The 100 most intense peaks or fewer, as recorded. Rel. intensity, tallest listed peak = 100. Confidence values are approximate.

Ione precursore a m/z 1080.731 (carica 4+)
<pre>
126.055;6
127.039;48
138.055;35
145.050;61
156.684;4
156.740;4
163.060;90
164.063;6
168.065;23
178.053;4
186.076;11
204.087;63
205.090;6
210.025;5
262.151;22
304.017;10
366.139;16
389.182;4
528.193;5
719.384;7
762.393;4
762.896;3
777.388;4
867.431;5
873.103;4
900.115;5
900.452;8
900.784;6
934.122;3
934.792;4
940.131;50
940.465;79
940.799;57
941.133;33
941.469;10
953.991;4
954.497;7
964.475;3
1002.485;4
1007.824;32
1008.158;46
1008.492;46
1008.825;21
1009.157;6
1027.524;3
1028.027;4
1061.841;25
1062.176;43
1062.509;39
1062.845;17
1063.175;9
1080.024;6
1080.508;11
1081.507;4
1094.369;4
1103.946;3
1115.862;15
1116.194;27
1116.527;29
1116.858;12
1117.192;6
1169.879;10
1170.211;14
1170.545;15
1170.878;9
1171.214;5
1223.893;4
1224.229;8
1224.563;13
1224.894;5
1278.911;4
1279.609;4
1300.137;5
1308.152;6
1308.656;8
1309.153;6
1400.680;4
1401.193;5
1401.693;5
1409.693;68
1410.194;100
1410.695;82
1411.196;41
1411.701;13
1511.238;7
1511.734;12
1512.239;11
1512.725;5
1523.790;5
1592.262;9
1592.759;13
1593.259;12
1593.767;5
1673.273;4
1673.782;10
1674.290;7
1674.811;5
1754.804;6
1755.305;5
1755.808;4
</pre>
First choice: VPRPGPDTLQFTVDVFHFAN(+1702.58)DSR at M+2, probable
Molecular formula: C182H281N35O85 | Monoisotopic mass: 4316.8742 Da | Intensity explained: 73% | Order not shown by the fragments: V1-D7, T8-D14, V15-H17, A19-D21, S22-R23
Ion assignments:
m/z 138.055: ox HexNAc fragment
m/z 168.065: ox HexNAc-2H2O
m/z 186.076: ox HexNAc-H2O
m/z 204.087: ox HexNAc
m/z 205.090: ox HexNAc M+1
m/z 262.151: y2
m/z 366.139: ox HexHexNAc
m/z 528.193: ox Hex2HexNAc
m/z 719.384: b7
m/z 762.393: b14(2+)
m/z 762.896: b14(2+) M+1
m/z 940.131: Y1(3+)
m/z 940.465: Y1(3+) M+1
m/z 940.799: Y1(3+) M+2
m/z 941.133: Y1(3+) M+3
m/z 953.991: b17(2+)
m/z 954.497: b17(2+) M+1
m/z 1007.824: Y2(3+)
m/z 1008.158: Y2(3+) M+1
m/z 1008.492: Y2(3+) M+2
m/z 1008.825: Y2(3+) M+3
m/z 1027.524: b18(2+)
m/z 1028.027: b18(2+) M+1
m/z 1061.841: Y3(3+)
m/z 1062.176: Y3(3+) M+1
m/z 1062.509: Y3(3+) M+2
m/z 1062.845: Y3(3+) M+3
m/z 1115.862: Y4(3+)
m/z 1116.194: Y4(3+) M+1
m/z 1116.527: Y4(3+) M+2
m/z 1116.858: Y4(3+) M+3
m/z 1169.879: Y5(3+)
m/z 1170.211: Y5(3+) M+1
m/z 1170.545: Y5(3+) M+2
m/z 1170.878: Y5(3+) M+3
m/z 1308.152: Y0(2+)
m/z 1308.656: Y0(2+) M+1
m/z 1309.153: Y0(2+) M+2
m/z 1409.693: Y1(2+)
m/z 1410.194: Y1(2+) M+1
m/z 1410.695: Y1(2+) M+2
m/z 1411.196: Y1(2+) M+3
m/z 1511.238: Y2(2+)
m/z 1511.734: Y2(2+) M+1
m/z 1512.239: Y2(2+) M+2
m/z 1523.790: b14
m/z 1592.262: Y3(2+)
m/z 1592.759: Y3(2+) M+1
m/z 1593.259: Y3(2+) M+2
m/z 1593.767: Y3(2+) M+3
m/z 1673.273: Y4(2+)
m/z 1673.782: Y4(2+) M+1
m/z 1674.290: Y4(2+) M+2

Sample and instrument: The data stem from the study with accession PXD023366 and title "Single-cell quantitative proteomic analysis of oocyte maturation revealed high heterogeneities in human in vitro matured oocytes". Sample: Homo sapiens. Protein cleavage by trypsin. Instrument and fragmentation method: Q Exactive HF, HCD.